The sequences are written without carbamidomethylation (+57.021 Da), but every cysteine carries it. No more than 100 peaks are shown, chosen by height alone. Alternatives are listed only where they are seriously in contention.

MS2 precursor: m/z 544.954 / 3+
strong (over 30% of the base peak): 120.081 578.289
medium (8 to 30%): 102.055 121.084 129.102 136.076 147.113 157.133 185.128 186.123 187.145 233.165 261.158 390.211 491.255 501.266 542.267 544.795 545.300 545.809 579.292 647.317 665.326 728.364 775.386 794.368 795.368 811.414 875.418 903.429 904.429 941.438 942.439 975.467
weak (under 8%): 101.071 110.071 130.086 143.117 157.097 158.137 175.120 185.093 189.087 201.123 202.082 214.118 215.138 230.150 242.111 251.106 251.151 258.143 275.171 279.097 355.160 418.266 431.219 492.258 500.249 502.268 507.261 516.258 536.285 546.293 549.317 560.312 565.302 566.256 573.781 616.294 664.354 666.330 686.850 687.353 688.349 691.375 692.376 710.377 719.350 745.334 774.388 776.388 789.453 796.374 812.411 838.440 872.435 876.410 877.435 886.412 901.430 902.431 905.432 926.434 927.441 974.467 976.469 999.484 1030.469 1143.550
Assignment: FLTKLEGVEDPEQK 0.99
Modifications: none
Peak identities: [(101.071, "imm(Q)"), (102.055, "imm(E)"), (120.081, "imm(F)"), (121.084, "imm(F) M+1"), (129.102, "y1-H2O"), (130.086, "y1-NH3"), (147.113, "y1"), (233.165, "a2"), (258.143, "y2-NH3"), (261.158, "b2"), (275.171, "y2"), (355.160, "internal PEQ"), (501.266, "y4"), (502.268, "y4 M+1"), (616.294, "y5"), (686.850, "y12(2+)"), (687.353, "y12(2+) M+1"), (745.334, "y6"), (789.453, "b7"), (901.430, "y8"), (902.431, "y8 M+1"), (1030.469, "y9"), (1143.550, "y10")]

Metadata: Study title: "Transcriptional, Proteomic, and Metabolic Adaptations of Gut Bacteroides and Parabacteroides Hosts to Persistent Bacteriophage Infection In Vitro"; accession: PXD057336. Protein digestion was performed with trypsin. The peptide ions were fragmented by HCD; the mass spectrometer was Orbitrap Exploris 480.